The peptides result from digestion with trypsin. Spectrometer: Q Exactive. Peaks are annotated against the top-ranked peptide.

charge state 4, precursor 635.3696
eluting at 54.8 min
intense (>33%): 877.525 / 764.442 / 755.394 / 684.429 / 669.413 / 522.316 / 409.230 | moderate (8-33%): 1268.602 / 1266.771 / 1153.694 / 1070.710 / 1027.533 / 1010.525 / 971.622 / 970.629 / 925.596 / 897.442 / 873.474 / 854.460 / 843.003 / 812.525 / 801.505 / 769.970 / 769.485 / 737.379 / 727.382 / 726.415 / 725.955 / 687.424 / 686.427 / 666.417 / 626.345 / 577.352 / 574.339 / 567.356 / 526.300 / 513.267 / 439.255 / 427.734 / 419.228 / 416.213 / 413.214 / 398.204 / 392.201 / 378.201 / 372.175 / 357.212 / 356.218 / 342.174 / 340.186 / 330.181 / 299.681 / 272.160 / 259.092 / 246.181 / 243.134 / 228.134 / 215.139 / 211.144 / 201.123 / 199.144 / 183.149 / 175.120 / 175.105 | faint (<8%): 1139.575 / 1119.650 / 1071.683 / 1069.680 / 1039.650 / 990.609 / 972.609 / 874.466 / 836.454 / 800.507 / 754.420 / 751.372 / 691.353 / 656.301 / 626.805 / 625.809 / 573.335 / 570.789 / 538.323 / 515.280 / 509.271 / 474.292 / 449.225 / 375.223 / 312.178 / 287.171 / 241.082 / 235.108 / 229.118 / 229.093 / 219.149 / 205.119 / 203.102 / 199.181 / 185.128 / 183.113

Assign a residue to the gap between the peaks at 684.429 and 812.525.
A residue mass of 128.095, that of lysine (K), matches the observed gap of 128.096.

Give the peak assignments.
y2: 246.18
internal-SLA: 272.16
b3: 287.17
internal-EPI: 340.19
internal-INN: 342.17
y3-H2O: 357.21
y3: 375.22
b7²⁺: 378.20
b4-H2O: 398.20
internal-AINN: 413.21
b4: 416.21
internal-FSLA: 419.23
b8²⁺: 427.73
internal-PIEV: 439.26
y4: 474.29
b5: 513.27
internal-PIVEV: 538.32
y10²⁺: 577.35
b6: 626.35
y6-H2O: 666.42
y12²⁺: 669.41
y6: 684.43
y13²⁺: 725.96
b7-H2O: 737.38
b7: 755.39
y7: 812.53
b8-H2O: 836.45
y15²⁺: 843.00
b8: 854.46
y9: 1039.65
y10: 1153.69
y11: 1266.77

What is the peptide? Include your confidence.
TGKEPIEVFSLAINNIKPIVEVK
Probability: 99%

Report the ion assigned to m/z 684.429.
The peak at m/z 684.429 comes from y6, that is, the last 6 residues (PIVEVK), charge 1+.